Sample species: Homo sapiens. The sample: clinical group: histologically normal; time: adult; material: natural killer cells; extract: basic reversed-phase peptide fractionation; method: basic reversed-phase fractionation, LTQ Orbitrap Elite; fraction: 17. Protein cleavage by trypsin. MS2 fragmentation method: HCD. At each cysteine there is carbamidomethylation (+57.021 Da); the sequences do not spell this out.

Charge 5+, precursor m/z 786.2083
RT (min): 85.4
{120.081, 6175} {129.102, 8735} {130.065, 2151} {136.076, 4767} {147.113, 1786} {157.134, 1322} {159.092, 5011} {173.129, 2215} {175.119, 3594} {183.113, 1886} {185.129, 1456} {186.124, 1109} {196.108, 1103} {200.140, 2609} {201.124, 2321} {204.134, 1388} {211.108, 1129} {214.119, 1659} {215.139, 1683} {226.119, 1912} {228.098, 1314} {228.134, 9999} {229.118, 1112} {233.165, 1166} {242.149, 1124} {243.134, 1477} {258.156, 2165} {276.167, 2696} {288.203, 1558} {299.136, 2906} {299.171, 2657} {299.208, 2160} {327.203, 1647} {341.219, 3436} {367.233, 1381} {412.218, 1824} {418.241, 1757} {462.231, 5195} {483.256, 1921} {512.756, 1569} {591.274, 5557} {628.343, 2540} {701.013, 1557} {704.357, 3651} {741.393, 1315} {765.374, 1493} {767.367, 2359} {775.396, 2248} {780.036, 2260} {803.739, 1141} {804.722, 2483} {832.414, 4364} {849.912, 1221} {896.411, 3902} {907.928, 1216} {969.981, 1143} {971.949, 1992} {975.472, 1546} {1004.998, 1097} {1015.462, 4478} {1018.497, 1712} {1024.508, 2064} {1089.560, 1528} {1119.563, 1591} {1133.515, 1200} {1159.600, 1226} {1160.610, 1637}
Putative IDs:
- LNLAFIANLFNRYPALHKPENQDIDWGALEGETR picked at isotope +1, more likely than not
- LNLAFIANLFNRYPALHKPEN[Deamidated]QDIDWGALEGETR, less likely
- LNLAFIANLFN[Deamidated]RYPALHKPENQDIDWGALEGETR, less likely
- LNLAFIAN[Deamidated]LFNRYPALHKPENQDIDWGALEGETR, less likely
Precursor neutral mass: 3926.005 Da (M+1 peak)
Explained peaks (best match): b2 = 228.134; immonium F = 120.081; y5 = 591.274; y4 = 462.231; immonium W = 159.092; immonium Y = 136.076; y8 = 832.414; y6 = 704.357; y1 = 175.119; b3 = 341.219; y2 = 276.167; NLA internal = 299.171; a2 = 200.140; DI-CO internal = 201.124; y7 = 775.396; y2-H2O = 258.156; y9 = 1018.497; LE-CO internal = 215.139; LE internal = 243.134; LA internal = 185.129; LA-CO internal = 157.134; y10 = 1133.515; b2-NH3 = 211.108; GAL internal = 242.149; DI internal = 229.118